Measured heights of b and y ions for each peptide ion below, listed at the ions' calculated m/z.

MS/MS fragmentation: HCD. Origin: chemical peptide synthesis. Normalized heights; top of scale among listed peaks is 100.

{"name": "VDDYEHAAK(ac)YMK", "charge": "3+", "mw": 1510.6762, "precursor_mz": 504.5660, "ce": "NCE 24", "mass": [147.113,215.103,278.153,441.217,445.731,510.253,591.784,611.322,649.298,682.359,706.811,753.396,890.455,1019.498], "rel": [3,7,1,1,5,2,9,2,46,4,100,5,3,1], "label": ["y1","b2","y2","y3","y7^2","y8^2","y9^2","y4","y10^2","y5","y11^2","y6","y7","y8"]}

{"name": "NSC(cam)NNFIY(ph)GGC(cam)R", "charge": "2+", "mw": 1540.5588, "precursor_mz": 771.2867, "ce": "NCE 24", "mass": [175.119,202.082,362.113,449.193,476.156,590.199,670.749,692.222,714.265,737.267,805.306,850.351,952.375,1066.418,1093.381,1180.461], "rel": [7,5,16,55,7,13,51,100,18,8,78,6,54,36,7,32], "label": ["y1","b2","b3","y4","b4","b5","y10^2","y5","y11^2","b6","y6","b7","y7","y8","b8","y9"]}

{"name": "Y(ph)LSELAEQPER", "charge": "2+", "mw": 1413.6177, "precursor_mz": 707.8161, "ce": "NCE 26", "mass": [175.119,304.162,357.121,401.214,421.722,444.153,529.273,529.759,573.196,658.315,686.280,729.353,757.317,842.437,971.479,1014.418,1058.511], "rel": [37,5,46,84,4,25,40,6,19,62,21,100,7,56,29,9,88], "label": ["y1","y2","b2","y3","y7^2","b3","y4","y9^2","b4","y5","b5","y6","b6","y7","y8","b8","y9"]}